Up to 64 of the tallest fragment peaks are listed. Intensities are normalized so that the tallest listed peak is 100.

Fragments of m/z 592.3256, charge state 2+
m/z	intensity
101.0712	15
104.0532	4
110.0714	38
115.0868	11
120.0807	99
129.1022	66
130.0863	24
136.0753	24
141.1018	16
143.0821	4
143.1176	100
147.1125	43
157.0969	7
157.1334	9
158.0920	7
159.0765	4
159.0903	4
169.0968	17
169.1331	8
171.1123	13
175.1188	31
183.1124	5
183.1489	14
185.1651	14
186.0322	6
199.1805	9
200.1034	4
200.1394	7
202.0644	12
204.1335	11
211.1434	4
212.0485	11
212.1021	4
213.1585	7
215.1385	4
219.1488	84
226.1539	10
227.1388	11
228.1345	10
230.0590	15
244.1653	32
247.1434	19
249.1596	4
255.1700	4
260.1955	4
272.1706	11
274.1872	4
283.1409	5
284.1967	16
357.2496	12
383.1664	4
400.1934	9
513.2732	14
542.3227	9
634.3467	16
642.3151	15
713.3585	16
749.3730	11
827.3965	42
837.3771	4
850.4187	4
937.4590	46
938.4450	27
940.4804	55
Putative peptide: (carb)-AGAKAAEANLPK (confidence 0.25)
Neutral mass: 1182.637 Da
Peak identities:
ion	m/z
y1	147.11
y2	244.17
y3	357.25
y5	542.32
b6	513.27
b7	642.32
b8	713.36
b9	827.40
b10	940.48
y1-H2O	129.10
y1-NH3	130.09
y2-H2O	226.15
y2-NH3	227.14

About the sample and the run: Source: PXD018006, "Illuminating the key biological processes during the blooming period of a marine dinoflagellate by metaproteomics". Sample from Prorocentrum donghaiense. Experimental condition: material: cells (field phytoplankton); setting: coastal sea, dinoflagellate bloom area; extract: tryptic peptides, high-pH reversed-phase fraction. Proteolytic enzyme: trypsin. Note that the data were acquired on Q Exactive HF with HCD fragmentation.